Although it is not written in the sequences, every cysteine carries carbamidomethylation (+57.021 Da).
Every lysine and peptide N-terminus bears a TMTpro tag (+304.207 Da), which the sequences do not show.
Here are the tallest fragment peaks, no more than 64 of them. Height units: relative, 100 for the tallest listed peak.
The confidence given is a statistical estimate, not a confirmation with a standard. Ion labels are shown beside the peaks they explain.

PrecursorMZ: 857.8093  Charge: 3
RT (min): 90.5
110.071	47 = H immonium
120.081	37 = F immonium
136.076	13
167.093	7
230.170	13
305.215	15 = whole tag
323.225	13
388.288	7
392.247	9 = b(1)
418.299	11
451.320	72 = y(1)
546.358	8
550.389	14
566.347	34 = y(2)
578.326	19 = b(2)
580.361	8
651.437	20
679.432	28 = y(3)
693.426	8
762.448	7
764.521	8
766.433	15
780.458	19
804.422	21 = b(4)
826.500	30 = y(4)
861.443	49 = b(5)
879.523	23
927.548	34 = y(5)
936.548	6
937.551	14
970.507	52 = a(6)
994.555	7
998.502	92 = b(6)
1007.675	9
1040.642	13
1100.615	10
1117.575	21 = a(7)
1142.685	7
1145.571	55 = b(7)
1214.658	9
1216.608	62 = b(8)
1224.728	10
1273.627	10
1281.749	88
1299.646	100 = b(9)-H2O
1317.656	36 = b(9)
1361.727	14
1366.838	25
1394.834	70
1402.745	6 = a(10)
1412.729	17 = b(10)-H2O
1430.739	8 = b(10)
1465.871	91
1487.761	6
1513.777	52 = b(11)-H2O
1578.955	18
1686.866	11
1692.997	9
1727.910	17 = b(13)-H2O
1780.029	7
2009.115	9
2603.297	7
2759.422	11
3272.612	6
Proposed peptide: SWPEGHFATITLTFIDK, probability 99%
PTMs: only the fixed ones
Elemental formula: C109[13C]14H185N23[15N]4O32
Calculated monoisotopic mass: 2570.4030 Da
Share of listed intensity explained: 58%
Bonds covered: 14 of 16
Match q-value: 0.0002
Precursor neutral mass: 2570.406 Da
Apparently also in the isolation window: IQFSVGYNFQESTLTVK [z=3] - 546.36 (b(2)), 550.39 (y(2)), 651.44 (y(3)), 693.43 (b(3)), 764.52 (y(4)), 780.46 (b(4)), 879.52 (b(5)), 936.55 (b(6))

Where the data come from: The sample derives from Rattus norvegicus. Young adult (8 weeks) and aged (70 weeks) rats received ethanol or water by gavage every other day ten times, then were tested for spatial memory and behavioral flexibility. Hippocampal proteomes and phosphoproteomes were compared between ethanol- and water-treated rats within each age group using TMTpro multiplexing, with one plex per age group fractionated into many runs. The sample: material: hippocampus; time: young adult (8 weeks old at start); tmt mix: ethanol gavage and water gavage rats; fraction: 14. Protein cleavage by trypsin. Instrument | Q Exactive HF.